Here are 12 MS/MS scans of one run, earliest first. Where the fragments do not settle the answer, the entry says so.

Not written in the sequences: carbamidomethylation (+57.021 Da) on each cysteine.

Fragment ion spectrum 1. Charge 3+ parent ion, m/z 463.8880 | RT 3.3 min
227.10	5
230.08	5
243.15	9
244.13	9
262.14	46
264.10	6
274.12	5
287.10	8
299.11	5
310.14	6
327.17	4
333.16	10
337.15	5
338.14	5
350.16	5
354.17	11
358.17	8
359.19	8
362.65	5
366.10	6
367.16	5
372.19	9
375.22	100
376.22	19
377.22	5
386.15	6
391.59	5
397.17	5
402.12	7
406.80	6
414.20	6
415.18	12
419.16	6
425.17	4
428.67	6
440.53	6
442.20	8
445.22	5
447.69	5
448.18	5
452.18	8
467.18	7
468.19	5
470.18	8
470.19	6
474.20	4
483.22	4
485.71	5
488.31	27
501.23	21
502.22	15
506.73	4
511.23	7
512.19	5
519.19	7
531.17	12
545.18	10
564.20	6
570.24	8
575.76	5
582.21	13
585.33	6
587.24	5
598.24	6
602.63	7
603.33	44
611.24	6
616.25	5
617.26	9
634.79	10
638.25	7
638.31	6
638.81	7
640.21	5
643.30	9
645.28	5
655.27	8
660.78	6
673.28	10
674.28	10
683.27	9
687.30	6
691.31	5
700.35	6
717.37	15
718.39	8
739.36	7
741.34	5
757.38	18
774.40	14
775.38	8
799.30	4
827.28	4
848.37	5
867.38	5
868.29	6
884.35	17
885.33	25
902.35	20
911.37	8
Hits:
- NKEEN(deam)GNDLIDK: 95%
Chemical formula: C56H92N16O25
Fragment matches:
  230.08 int. ND
  243.15 b2
  244.13 y2-18
  262.14 y2
  287.10 int. N(deam)GN
  337.15 b6^2+
  354.17 b3-18
  359.19 y6^2+
  372.19 b3
  375.22 y3
  445.22 y8^2+
  483.22 b4-18
  488.31 y4
  501.23 b4
  585.33 y5-18
  598.24 b5-18
  603.33 y5
  616.25 b5
  638.31 y11^2+
  638.81 y11^2+ M+1
  645.28 a6
  655.27 b6-18
  673.28 b6
  700.35 y6-17
  717.37 y6
  757.38 y7-17
  774.40 y7
  884.35 b8-18
  885.33 b8-17
  902.35 b8

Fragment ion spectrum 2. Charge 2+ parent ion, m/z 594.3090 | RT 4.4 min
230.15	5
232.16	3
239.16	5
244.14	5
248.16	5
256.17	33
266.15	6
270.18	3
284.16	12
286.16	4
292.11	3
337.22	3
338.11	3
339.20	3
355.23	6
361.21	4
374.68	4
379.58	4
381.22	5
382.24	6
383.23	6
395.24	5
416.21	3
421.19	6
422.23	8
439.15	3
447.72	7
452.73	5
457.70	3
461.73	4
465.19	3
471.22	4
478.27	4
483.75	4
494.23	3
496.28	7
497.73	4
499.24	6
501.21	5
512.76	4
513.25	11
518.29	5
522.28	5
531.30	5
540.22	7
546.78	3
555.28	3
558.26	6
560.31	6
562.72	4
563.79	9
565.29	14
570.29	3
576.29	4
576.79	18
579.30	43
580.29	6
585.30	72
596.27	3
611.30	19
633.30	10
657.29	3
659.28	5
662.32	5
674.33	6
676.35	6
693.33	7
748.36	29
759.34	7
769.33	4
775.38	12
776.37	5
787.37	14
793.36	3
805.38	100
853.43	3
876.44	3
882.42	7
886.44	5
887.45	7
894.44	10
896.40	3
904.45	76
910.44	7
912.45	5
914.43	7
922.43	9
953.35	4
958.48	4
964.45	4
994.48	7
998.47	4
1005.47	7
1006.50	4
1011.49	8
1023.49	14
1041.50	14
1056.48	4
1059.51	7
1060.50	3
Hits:
- ST(-h2o)LVGHDTFTK: 45%
- S(-h2o)TLVGHDTFTK: 45%
Fragment matches (best match):
  230.15 y2-18
  248.16 y2
  256.17 a3
  266.15 b3-18
  284.16 b3
  355.23 a4
  374.68 y6^2+
  383.23 b4
  395.24 y3
  422.23 b5-18
  452.73 y8^2+
  461.73 b9-18^2+
  478.27 y4-18
  496.28 y4
  501.21 int. HDTF
  585.30 precursor-18^2+
  611.30 y5
  674.33 b7-18
  748.36 y6
  775.38 b8-18
  787.37 y7-18
  805.38 y7
  886.44 y8-18
  904.45 y8
  922.43 b9-18
  1023.49 b10-18
  1041.50 b10

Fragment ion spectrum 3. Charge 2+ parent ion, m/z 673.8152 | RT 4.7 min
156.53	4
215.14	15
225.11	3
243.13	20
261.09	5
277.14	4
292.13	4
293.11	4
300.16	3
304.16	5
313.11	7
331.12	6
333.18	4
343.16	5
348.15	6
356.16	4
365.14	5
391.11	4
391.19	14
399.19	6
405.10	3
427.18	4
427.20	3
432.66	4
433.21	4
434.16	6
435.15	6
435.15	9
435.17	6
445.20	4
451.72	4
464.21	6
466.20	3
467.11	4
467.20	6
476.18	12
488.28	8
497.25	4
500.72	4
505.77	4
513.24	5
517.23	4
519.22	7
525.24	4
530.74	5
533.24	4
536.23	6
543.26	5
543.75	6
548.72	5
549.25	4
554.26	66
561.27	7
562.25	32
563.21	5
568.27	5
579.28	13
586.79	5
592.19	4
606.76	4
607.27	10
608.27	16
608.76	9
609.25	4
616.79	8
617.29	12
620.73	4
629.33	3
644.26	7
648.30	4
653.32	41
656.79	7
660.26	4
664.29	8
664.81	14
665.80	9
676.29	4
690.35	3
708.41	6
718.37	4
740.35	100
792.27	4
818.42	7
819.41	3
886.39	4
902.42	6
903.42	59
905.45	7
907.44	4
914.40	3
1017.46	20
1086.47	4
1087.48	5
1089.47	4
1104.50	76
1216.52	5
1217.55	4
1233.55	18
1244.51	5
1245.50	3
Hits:
- IESNYSVYTDR: 99%
Chemical formula: C58H87N15O22
Fragment matches:
  215.14 a2
  243.13 b2
  313.11 int. ESN-18
  331.12 int. ESN
  391.19 y3
  427.18 b4-17
  500.72 y8-17^2+
  513.24 int. YSVY
  543.75 y9-18^2+
  554.26 y4
  579.28 a5
  607.27 b5
  608.27 y10-18^2+
  608.76 y10-17^2+
  653.32 y5
  664.81 precursor-18^2+
  676.29 b6-18
  740.35 y6
  886.39 y7-17
  903.42 y7
  1017.46 y8
  1086.47 y9-18
  1087.48 y9-17
  1104.50 y9
  1216.52 y10-17
  1233.55 y10

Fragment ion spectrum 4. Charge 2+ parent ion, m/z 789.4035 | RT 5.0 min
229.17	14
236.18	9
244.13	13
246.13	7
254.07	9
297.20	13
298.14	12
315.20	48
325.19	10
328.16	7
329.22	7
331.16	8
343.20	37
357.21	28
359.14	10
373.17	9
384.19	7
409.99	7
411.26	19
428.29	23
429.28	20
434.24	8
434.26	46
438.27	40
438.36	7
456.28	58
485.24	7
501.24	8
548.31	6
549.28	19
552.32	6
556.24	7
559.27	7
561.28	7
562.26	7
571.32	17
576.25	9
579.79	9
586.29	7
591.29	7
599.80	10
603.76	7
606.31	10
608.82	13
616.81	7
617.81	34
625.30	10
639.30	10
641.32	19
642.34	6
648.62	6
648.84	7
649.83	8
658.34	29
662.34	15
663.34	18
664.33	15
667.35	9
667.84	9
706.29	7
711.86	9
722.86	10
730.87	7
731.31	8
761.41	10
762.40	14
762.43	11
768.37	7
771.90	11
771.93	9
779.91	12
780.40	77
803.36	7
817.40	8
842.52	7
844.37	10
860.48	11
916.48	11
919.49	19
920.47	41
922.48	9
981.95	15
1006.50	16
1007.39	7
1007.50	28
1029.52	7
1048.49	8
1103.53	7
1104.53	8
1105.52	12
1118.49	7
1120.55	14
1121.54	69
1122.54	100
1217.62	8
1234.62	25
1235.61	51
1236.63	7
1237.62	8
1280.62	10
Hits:
- VGSVLN(deam)SGTVNN(deam)SSIK: 80%
- VGSVLN(deam)SGTVN(deam)NSSIK: 15%
Fragment matches (best match):
  244.13 b3
  315.20 a4
  325.19 b4-18
  329.22 y3-18
  343.20 b4
  357.21 int. GSVL
  428.29 a5
  434.26 y4
  438.27 b5-18
  456.28 b5
  549.28 y5
  641.32 b7-17
  658.34 b7
  663.34 y6
  667.84 y13^2+
  730.87 y15-18^2+
  762.40 y7
  780.40 precursor-18^2+
  920.47 y9
  1007.50 y10
  1029.52 b11
  1104.53 y11-18
  1105.52 y11-17
  1122.54 y11
  1217.62 y12-18
  1235.61 y12

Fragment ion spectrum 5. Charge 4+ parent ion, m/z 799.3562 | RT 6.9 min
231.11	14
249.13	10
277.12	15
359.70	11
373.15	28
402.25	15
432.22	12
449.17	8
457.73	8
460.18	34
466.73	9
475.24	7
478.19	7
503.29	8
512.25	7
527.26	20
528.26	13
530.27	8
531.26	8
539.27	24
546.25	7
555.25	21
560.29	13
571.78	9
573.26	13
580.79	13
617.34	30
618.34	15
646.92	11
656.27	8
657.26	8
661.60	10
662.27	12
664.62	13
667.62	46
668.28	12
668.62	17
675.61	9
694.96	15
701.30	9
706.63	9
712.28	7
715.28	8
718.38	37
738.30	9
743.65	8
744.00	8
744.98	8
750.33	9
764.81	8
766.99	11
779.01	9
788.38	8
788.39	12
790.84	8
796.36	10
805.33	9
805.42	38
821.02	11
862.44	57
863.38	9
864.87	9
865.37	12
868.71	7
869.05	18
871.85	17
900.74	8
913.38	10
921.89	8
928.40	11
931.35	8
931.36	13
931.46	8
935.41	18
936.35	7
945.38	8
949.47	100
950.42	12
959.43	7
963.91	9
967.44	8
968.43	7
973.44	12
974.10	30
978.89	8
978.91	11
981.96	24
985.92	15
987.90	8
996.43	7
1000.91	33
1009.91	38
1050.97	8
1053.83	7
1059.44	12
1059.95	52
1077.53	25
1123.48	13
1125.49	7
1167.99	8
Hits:
- EFNSITCENEMKPDATLVQSGSTNTNIR and a calcium ion in place of two protons (+37.947 Da), position not fixed by the fragments: 90%
Fragment matches:
  249.13 a2
  277.12 b2
  359.70 y6^2+
  373.15 b3-18
  402.25 y3
  460.18 b4-18
  466.73 y9-17^2+
  475.24 y9^2+
  478.19 b4
  503.29 y4
  530.27 y10-18^2+
  539.27 y10^2+
  573.26 b5-18
  617.34 y5
  718.38 y6
  788.39 y7-17
  790.84 b13^2+
  805.42 y7
  862.44 y8
  868.71 y23^3+
  869.05 y23^3+ M+1
  931.46 y9-18
  935.41 y25^3+
  949.47 y9
  973.44 y26^3+
  1000.91 b17-18^2+
  1009.91 b17^2+
  1059.44 b18^2+
  1077.53 y10
  1123.48 b19^2+

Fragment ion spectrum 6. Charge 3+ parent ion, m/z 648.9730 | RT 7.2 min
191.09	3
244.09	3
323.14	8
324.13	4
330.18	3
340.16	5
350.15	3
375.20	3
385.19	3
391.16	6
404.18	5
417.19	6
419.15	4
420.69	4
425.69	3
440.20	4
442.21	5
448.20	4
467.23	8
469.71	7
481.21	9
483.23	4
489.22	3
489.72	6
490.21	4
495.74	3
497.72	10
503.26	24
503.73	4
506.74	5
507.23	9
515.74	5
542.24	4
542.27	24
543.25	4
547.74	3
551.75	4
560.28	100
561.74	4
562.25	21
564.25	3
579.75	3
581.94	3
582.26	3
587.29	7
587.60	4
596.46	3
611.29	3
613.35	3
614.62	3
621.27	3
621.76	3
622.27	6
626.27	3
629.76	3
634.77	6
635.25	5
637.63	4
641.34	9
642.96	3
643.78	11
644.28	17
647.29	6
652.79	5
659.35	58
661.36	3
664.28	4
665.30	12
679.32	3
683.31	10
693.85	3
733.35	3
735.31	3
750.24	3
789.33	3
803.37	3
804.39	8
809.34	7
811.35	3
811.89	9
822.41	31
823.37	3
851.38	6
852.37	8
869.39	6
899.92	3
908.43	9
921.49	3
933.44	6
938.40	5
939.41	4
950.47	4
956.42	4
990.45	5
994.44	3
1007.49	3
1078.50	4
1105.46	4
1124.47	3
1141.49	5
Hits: no confident match

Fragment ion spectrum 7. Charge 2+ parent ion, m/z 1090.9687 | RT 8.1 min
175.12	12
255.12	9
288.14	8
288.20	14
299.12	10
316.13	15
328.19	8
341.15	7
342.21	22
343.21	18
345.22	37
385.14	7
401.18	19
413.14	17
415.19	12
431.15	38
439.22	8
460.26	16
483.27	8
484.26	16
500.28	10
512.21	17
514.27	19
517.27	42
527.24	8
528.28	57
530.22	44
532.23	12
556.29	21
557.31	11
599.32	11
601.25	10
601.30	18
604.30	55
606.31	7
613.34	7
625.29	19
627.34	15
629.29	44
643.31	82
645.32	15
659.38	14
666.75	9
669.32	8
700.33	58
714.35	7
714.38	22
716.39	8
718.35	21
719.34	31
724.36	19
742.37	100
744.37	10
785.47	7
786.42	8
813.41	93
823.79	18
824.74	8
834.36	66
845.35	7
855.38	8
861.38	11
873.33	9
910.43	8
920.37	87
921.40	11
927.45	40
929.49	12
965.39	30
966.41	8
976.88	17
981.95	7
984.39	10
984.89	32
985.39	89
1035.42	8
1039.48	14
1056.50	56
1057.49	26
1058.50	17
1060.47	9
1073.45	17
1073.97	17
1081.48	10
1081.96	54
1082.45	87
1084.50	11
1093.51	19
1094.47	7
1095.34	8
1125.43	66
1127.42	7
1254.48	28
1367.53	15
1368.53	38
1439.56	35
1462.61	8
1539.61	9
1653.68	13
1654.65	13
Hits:
- IVEWDVANECMDDSGN(deam)GLR: 98%
Chemical formula: C89H137N25O35S2
Fragment matches:
  175.12 y1
  288.20 y2
  316.13 int. EW
  342.21 b3
  345.22 y3
  401.18 int. WDV
  413.14 int. EWD-18
  431.15 int. EWD
  460.26 y4
  517.27 y5
  528.28 b4
  530.22 int. VEWD
  604.30 y6
  625.29 b5-18
  643.31 b5
  714.38 a6
  719.34 y7
  724.36 b6-18
  742.37 b6
  813.41 b7
  834.36 y8
  910.43 b8-17
  920.37 y16^2+
  927.45 b8
  965.39 y9
  984.89 y17^2+
  1039.48 b9-17
  1056.50 b9
  1081.96 precursor-18^2+
  1082.45 precursor-17^2+
  1125.43 y10
  1254.48 y11
  1368.53 y12
  1439.56 y13
  1462.61 b12
  1653.68 y15

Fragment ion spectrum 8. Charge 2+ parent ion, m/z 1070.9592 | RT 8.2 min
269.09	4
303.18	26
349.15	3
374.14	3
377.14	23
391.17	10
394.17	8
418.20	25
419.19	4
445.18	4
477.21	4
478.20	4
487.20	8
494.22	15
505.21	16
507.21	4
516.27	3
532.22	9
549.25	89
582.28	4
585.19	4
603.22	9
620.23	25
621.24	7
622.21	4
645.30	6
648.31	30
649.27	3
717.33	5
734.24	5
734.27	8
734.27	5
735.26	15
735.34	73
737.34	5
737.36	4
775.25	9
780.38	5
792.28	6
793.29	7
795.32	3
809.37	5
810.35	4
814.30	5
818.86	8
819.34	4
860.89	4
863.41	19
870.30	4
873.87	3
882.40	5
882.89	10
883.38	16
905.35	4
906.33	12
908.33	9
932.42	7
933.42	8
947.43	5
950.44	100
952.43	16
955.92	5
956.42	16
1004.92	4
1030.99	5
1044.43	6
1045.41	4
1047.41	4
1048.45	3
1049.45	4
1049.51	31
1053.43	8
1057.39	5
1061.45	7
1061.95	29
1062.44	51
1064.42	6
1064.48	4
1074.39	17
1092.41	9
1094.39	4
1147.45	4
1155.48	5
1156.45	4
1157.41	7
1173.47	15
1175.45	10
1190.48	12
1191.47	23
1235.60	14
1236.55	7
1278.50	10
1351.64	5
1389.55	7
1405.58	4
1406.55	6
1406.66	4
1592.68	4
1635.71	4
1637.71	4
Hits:
- DNFQDN(deam)GNWVSQSVMDQR: 95%
Chemical formula: C88H129N27O34S
Fragment matches:
  303.18 y2
  349.15 a3
  377.14 b3
  418.20 y3
  487.20 b4-18
  505.21 b4
  532.22 y4-17
  549.25 y4
  620.23 b5
  648.31 y5
  717.33 y6-18
  735.26 b6
  735.34 y6
  775.25 b7-17
  792.28 b7
  810.35 y14-17^2+
  818.86 y14^2+
  863.41 y7
  873.87 y15-18^2+
  882.89 y15^2+
  906.33 b8
  932.42 y8-18
  933.42 y8-17
  947.43 y16-18^2+
  950.44 y8
  956.42 y16^2+
  1004.92 y17-17^2+
  1049.51 y9
  1061.95 precursor-18^2+
  1062.44 precursor-17^2+
  1064.42 a9
  1074.39 b9-18
  1092.41 b9
  1173.47 b10-18
  1191.47 b10
  1235.60 y10
  1278.50 b11
  1389.55 b12-17
  1406.55 b12
  1406.66 y12
  1592.68 b14

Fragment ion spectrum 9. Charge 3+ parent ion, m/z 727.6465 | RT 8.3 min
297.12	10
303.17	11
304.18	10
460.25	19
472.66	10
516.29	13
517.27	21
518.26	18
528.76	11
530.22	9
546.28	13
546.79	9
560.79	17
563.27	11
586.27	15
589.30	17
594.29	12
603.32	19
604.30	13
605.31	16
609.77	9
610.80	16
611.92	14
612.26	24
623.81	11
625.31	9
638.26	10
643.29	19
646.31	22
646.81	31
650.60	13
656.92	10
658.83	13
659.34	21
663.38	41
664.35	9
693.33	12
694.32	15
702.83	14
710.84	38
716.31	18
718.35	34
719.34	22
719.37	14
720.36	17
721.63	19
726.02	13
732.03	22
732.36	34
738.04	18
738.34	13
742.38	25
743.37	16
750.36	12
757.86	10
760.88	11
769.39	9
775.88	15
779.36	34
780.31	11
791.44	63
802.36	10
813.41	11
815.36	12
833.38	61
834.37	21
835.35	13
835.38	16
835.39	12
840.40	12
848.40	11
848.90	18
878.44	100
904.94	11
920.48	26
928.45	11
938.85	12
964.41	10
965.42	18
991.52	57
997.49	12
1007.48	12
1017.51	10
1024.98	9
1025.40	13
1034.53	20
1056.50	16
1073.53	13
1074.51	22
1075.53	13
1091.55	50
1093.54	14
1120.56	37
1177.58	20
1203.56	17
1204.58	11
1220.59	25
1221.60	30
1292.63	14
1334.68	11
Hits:
- IVEWDVAN(deam)ECMDDSGNGLR: 75%
- IVEWDVANECMDDSGNGLR via the M+1 peak: 10%
- other: 15%
Fragment matches (best match):
  516.29 y5
  603.32 y6
  656.92 y17^3+
  718.35 y7
  742.38 b6
  813.41 b7
  815.36 y8-18
  833.38 y8
  928.45 b8
  964.41 y9
  1025.40 y18-18^2+

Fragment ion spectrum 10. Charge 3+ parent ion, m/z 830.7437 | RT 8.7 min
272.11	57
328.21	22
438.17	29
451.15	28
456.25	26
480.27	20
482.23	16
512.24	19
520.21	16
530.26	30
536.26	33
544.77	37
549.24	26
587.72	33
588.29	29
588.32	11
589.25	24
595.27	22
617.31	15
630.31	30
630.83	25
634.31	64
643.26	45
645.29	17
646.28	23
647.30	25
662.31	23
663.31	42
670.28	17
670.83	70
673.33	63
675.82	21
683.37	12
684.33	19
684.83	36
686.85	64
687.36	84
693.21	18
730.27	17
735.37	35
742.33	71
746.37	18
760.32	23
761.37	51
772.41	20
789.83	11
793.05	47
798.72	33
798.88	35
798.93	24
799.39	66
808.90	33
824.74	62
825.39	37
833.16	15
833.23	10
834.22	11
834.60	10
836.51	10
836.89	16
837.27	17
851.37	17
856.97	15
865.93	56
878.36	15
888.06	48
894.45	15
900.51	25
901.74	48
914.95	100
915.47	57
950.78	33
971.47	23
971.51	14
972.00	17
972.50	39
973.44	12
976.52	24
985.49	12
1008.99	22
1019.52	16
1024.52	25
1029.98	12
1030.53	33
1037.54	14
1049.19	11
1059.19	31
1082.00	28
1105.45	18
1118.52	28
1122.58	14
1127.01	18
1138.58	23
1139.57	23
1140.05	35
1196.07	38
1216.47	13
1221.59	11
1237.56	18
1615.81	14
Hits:
- VN(deam)GYNLVNAGDIHVEPITAYSDK: 95%
Chemical formula: C110H168N28O38
Fragment matches:
  512.24 y4
  549.24 b5
  630.31 y11^2+
  645.29 b6-17
  662.31 b6
  675.82 b13-18^2+
  684.33 y6
  684.83 b13^2+
  686.85 y12^2+
  687.36 y12^2+ M+1
  735.37 y13-18^2+
  761.37 b7
  798.88 b15^2+
  799.39 y15-18^2+
  824.74 precursor-18^3+
  894.45 y8
  914.95 y17^2+
  971.51 y18^2+
  985.49 b10-18
  1019.52 y19-18^2+
  1118.52 b11
  1122.58 y10
  1138.58 y21^2+
  1196.07 y22^2+
  1615.81 y15

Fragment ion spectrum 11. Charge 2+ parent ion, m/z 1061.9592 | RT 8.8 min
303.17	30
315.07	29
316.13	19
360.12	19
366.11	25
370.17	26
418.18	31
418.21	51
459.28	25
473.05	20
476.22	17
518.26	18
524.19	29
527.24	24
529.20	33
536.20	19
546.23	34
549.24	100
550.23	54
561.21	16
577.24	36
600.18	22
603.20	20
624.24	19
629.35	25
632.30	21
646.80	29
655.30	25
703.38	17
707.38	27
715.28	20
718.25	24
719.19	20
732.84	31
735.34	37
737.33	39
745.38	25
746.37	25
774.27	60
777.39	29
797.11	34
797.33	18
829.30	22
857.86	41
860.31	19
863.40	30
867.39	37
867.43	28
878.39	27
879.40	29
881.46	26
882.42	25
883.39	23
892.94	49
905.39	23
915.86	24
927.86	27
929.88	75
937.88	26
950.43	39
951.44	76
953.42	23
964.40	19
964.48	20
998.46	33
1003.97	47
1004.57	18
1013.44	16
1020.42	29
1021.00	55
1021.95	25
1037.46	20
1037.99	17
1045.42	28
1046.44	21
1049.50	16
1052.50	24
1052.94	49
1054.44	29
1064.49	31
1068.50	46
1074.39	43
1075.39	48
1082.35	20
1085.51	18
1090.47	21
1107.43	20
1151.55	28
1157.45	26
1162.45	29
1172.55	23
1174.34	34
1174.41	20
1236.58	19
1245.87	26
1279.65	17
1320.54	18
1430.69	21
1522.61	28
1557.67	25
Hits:
- DN(-nh3)FQDNGNWVSQSVMDQR: 35%
- other: 65%
Fragment matches:
  303.17 y2
  360.12 b3
  418.21 y3
  549.24 y4
  603.20 b5
  735.34 y6
  774.27 b7
  863.40 y7
  950.43 y8
  1049.50 y9
  1052.94 precursor-18^2+
  1074.39 b9
  1075.39 b9 M+1

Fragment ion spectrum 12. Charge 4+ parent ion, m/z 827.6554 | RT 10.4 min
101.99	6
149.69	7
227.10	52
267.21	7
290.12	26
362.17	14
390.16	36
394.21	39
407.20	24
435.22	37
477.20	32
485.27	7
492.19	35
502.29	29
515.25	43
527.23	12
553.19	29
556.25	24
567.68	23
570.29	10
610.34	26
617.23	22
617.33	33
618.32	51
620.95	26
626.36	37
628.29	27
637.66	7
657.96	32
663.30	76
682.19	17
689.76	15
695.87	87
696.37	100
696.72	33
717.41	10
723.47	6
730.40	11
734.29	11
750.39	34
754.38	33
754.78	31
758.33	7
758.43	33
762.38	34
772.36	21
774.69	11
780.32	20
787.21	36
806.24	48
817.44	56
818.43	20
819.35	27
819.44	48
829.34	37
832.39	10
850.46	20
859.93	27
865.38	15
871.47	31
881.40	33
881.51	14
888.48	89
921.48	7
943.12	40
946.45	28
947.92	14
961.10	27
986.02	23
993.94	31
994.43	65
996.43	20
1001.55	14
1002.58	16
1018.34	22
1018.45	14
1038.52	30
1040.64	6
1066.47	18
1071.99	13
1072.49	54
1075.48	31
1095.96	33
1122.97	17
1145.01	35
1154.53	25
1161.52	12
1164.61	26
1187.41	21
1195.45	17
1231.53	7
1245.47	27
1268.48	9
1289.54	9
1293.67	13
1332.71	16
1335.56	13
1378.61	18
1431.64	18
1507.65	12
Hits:
- GVPIDGVGFQCHFINGMSPEYLASIDQNIK via the M+1 peak: 75%
- GVPIDGVGFQCHFIN(deam)GMSPEYLASIDQNIK: 10%
Fragment matches (best match):
  485.27 y4-17
  502.29 y4
  617.33 y5
  695.87 y12^2+
  696.37 y12^2+ M+1
  730.40 y6
  817.44 y7
  888.48 y8
  1001.55 y9
  1071.99 b20^2+
  1072.49 b20^2+ M+1
  1145.01 b21-17^2+
  1164.61 y10
  1293.67 y11

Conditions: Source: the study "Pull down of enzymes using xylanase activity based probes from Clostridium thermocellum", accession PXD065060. The sample was obtained from Acetivibrio thermocellus DSM 2360. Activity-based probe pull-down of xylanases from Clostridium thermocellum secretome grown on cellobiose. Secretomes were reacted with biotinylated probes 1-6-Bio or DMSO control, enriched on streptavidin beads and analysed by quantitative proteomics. Digested with trypsin. Note that the instrument was timsTOF HT.